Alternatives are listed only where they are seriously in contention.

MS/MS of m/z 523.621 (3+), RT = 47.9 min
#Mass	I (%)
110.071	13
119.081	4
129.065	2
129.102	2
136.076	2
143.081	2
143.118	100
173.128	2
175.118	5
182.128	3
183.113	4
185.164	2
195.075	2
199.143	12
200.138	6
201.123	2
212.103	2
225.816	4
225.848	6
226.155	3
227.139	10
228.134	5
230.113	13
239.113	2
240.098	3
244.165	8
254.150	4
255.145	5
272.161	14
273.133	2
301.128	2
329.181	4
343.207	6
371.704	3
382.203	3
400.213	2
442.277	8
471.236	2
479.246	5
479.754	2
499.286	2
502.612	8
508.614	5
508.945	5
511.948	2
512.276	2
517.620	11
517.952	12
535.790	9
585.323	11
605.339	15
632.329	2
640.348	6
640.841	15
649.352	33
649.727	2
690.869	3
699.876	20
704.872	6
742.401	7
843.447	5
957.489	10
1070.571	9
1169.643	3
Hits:
  (cam)-LTQVLNTHYVAPR (0.80)
  other (0.20)
Identified fragments: 175.118 -> y1 | 343.207 -> y3 | 442.277 -> y4 | 605.339 -> y5 | 742.401 -> y6 | 371.704 -> y6^2 | 843.447 -> y7 | 957.489 -> y8 | 479.246 -> y8^2 | 1070.571 -> y9 | 535.790 -> y9^2 | 1169.643 -> y10 | 585.323 -> y10^2 | 699.876 -> y12^2 | 272.161 -> b2 | 400.213 -> b3 | 499.286 -> b4 | 649.352 -> b11^2 | 255.145 -> y2-17 | 690.869 -> y12-18^2 | 254.150 -> b2-18 | 382.203 -> b3-18 | 640.348 -> b11-18^2 | 640.841 -> b11-17^2 | 143.118 -> a1 | 244.165 -> a2 | 517.620 -> precursor-18^3 | 517.952 -> precursor-17^3 | 200.138 -> QV-28 internal | 212.103 -> TQ-18 internal | 228.134 -> QV internal | 230.113 -> TQ internal | 239.113 -> TH internal | 273.133 -> HY-28 internal | 301.128 -> HY internal | 329.181 -> TQV internal | 471.236 -> HYVA internal | 110.071 -> Imm-H | 136.076 -> Imm-Y

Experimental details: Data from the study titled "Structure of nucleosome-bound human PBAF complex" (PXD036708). The biological source of the sample is Homo sapiens. Experimental condition: strain: Expi293F; material: purified recombinant PBAF complex bound to acetylated nucleosome; treatment: DSS cross-linking with ADP-BeF3. Digestion protease: trypsin. Measured on Q Exactive (HCD).